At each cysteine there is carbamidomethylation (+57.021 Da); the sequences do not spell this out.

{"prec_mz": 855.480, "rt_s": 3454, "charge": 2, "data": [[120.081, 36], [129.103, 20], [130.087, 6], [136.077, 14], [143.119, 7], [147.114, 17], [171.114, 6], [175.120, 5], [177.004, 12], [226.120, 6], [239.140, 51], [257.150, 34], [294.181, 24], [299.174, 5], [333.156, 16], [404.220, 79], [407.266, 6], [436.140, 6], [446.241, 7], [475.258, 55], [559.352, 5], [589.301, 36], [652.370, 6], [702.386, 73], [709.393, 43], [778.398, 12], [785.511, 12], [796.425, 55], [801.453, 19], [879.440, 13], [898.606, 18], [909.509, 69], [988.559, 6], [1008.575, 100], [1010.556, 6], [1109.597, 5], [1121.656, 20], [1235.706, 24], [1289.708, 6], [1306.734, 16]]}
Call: (+42.01)-TLFANIVLSGGSTLFK
Match confidence: 99%
Molecular formula: C80H128N18O23 | Share of listed intensity explained: 86% | Bonds covered: 12 of 15 | From protein: Beta-centractin (ACTR1B, P42025) | Position in protein: 293-308 | Taxon: Homo sapiens
Fragment ions: 147.114: y1, 294.181: y2, 407.266: y3, 652.370: y6, 709.393: y7, 796.425: y8, 909.509: y9, 1008.575: y10, 1121.656: y11, 1235.706: y12, 1306.734: y13, 257.150: b2, 404.220: b3, 475.258: b4, 589.301: b5, 702.386: b6, 801.453: b7, 129.103: y1-H2O, 130.087: y1-NH3, 1289.708: y13-NH3, 239.140: b2-H2O, 299.174: internal-ANI, 333.156: internal-FAN, 446.241: internal-LFAN, 120.081: F immonium

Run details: The sample analysed here came from Homo sapiens. Cleavage enzyme: trypsin. Precursors were fragmented using HCD.